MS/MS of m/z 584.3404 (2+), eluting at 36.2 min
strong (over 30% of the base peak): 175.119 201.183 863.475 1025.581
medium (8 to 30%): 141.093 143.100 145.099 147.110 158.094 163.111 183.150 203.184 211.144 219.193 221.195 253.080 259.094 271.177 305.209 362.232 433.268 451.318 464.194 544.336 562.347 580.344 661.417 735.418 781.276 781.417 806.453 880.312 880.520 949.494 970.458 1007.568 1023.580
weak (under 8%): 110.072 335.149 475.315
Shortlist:
1. [iTRAQ8plex]-GAFSNVLR, probability 0.99
Precursor mass error: -4.5 ppm
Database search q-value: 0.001
Observed mass: 1166.666 Da
Order not shown by the fragments: S4-N5, V6-L7
Fragment assignments: y1-NH3 (158.09), y1 (175.12), y2-NH3 (271.18), b1 (362.23), b2 (433.27), b3 (580.34), y6 (735.42), b5 (781.42), y7 (806.45)

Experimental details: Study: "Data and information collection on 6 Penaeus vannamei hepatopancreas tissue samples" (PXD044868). Taxonomy: Penaeus vannamei. Experimental condition: material: hepatopancreas; treatment: white spot syndrome virus infection; time: 12 h post infection. Enzyme: trypsin. These spectra were measured on Q Exactive HF.